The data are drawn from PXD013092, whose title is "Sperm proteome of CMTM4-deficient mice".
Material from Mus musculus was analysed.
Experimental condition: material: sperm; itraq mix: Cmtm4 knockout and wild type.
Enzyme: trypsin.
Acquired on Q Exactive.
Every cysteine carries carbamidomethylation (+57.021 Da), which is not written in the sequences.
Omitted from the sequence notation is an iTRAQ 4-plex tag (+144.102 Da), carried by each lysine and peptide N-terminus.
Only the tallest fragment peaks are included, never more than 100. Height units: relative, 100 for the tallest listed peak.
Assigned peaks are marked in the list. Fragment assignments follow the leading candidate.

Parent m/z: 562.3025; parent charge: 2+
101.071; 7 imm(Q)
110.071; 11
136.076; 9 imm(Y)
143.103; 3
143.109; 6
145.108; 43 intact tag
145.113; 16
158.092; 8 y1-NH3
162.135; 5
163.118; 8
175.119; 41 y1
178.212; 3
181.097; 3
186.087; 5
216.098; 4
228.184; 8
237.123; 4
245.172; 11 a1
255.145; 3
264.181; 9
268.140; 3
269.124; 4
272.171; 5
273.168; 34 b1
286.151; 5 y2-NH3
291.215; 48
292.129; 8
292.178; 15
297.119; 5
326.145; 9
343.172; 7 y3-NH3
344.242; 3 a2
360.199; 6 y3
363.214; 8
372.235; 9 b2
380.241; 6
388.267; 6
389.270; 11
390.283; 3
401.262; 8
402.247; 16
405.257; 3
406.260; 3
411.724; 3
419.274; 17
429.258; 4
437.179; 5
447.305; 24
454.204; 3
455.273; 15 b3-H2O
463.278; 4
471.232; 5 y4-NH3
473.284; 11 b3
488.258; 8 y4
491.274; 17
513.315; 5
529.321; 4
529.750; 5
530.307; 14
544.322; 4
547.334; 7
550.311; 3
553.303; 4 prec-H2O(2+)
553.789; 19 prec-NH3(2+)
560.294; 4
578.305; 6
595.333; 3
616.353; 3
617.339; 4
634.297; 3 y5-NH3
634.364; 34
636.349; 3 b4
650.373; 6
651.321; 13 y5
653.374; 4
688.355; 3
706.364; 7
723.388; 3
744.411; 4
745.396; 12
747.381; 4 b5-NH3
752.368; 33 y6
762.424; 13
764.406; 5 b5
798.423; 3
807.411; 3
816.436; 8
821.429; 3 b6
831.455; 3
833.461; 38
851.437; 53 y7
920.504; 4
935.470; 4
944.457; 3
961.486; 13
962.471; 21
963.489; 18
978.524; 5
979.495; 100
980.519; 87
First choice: QVTYQGQR
P(correct): 99%
Close rivals: none in contention
Monoisotopic mass: 1122.5904 Da
Error: +0.1 ppm
Intensity explained: 32%
Bonds covered: 7 of 7
Organism: Mus musculus